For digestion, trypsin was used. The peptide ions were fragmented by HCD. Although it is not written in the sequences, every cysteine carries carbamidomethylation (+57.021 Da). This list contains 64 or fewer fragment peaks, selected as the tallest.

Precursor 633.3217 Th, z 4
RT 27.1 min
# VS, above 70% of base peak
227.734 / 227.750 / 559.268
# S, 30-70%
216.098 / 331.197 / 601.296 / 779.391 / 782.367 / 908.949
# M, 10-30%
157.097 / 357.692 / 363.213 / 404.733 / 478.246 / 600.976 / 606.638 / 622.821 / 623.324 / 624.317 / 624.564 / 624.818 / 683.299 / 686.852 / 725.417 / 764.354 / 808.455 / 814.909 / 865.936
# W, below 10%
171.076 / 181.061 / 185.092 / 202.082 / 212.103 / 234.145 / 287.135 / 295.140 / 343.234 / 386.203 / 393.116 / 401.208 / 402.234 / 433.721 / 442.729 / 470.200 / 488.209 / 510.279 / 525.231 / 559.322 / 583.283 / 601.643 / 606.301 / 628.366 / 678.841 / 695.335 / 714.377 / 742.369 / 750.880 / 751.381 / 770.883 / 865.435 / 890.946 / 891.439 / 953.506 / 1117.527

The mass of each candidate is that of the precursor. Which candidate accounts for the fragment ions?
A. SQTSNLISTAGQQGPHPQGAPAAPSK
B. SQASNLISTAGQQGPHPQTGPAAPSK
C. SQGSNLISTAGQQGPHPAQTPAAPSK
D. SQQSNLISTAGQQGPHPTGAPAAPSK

B. Matching the b and y ions to the spectrum gives 4 for A, 17 for B, 6 for C and 5 for D.

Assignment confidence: 99%
Ions assigned: 779.391 (y16++); 601.296 (b6); 908.949 (y19++); 331.197 (y3); 216.098 (b2); 814.909 (y17++); 623.324 (y13++ isotope); 865.936 (y18++ isotope); 157.097 (y3-H2O++); 686.852 (y14++); 622.821 (y13++); 606.638 (y19+++ isotope); 865.435 (y18++); 402.234 (y4); 742.369 (y15-NH3++); 953.506 (y10); 386.203 (int(ASNL)); 606.301 (y19+++); 583.283 (b6-H2O); 488.209 (b5); 287.135 (b3); 234.145 (y2); 470.200 (b5-H2O); 751.381 (y15++ isotope); 750.880 (y15++); 770.883 (y16-NH3++); 714.377 (b7)